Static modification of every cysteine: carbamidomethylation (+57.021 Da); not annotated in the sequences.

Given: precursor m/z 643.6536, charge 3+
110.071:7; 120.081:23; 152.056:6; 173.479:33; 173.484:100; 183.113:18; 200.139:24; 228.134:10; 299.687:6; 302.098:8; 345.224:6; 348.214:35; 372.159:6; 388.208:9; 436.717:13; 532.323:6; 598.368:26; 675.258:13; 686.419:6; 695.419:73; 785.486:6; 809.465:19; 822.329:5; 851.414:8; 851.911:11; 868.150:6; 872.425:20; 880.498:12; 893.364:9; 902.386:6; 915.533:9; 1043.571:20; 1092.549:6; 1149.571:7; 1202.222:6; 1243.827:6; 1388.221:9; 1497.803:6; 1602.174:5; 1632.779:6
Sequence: QVPGMTCQFANPPVQVR - 90%
Modifications: only the fixed ones; Molecular formula: C83H133N25O24S2; Monoisotopic mass: 1927.9397 Da; Error: -0.4 ppm; Intensity explained: 44%; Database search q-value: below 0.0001; Source protein: threonine synthase (CHLRE_10g451900v5, A8HZZ1); Precursor neutral mass: 1927.939 Da; Order not fixed by the main ion series: Q1-V2, P3-Q8, P13-R17
Matched peaks: 598.37 y5 | 299.69 y5 2+ | 695.42 y6 | 348.21 y6 2+ | 809.47 y7 | 880.50 y8 | 851.41 y15 2+ | 228.13 b2 | 902.39 b8 | 200.14 a2 | 675.26 internal PGMTCQ | 120.08 immonium F | 851.91 y15 2+ 13C

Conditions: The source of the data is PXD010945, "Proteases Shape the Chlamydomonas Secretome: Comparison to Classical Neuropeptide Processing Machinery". Sample origin: Chlamydomonas reinhardtii. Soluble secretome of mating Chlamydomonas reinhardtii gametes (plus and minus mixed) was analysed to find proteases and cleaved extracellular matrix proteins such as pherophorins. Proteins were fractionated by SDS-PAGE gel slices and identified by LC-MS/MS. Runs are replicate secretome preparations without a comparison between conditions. Soluble mating secretome separated by SDS-PAGE, gel slices in-gel digested with trypsin; nanoUPLC C18 reversed-phase, 3-35% acetonitrile gradient, Orbitrap Fusion DDA; Mascot search. Conditions of this sample: material: soluble secretome of mating gametes; extract: SDS-PAGE gel slice, tryptic digest. Digestion of the proteins employed trypsin. Data were collected with HCD fragmentation on Orbitrap Fusion.